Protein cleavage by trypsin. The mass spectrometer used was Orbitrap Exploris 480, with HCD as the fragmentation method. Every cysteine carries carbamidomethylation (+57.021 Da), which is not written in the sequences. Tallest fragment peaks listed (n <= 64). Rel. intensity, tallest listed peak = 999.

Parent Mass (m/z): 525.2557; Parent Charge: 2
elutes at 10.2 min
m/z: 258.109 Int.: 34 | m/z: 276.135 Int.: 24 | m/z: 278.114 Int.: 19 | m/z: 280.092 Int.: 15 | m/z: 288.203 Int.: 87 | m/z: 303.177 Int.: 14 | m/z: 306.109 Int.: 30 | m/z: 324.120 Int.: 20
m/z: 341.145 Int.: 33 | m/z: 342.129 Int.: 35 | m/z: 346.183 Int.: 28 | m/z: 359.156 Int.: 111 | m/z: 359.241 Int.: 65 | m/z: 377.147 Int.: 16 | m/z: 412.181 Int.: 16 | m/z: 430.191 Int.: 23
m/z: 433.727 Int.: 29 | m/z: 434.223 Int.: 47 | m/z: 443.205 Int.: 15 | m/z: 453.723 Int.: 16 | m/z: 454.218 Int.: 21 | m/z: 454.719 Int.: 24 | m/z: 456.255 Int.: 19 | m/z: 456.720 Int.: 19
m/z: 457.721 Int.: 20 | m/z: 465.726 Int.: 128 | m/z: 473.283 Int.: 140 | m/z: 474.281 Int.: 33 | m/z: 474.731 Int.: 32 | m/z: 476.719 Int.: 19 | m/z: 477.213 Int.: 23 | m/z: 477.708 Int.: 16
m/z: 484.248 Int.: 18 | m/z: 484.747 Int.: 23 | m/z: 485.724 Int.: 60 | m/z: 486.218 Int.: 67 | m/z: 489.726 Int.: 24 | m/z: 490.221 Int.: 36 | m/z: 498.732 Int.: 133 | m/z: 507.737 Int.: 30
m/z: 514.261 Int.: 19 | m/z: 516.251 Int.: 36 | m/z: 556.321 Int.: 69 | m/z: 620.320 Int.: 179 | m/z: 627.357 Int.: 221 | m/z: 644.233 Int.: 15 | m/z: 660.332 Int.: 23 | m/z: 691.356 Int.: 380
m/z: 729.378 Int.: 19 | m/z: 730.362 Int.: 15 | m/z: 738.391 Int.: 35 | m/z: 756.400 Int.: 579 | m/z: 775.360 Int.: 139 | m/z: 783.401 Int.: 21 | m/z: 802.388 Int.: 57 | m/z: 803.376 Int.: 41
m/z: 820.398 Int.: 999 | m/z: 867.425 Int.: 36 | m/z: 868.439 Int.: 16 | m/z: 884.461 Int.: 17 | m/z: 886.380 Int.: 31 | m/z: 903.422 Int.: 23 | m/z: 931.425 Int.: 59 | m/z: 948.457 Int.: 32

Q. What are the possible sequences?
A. {"TQEAM[+15.9949]NAIR": "99%"}

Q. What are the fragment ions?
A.
288.203 → y2
359.241 → y3
473.283 → y4
620.320 → y5
691.356 → y6
346.183 → y6 2+
820.398 → y7
948.457 → y8
474.731 → y8 2+
359.156 → b3
430.191 → b4
456.255 → y4-NH3
556.321 → y5-CH4SO
627.357 → y6-CH4SO
756.400 → y7-CH4SO
802.388 → y7-H2O
803.376 → y7-NH3
884.461 → y8-CH4SO
931.425 → y8-NH3
465.726 → y8-H2O 2+
341.145 → b3-H2O
342.129 → b3-NH3
412.181 → b4-H2O
516.251 → parent-H2O 2+
258.109 → int. QE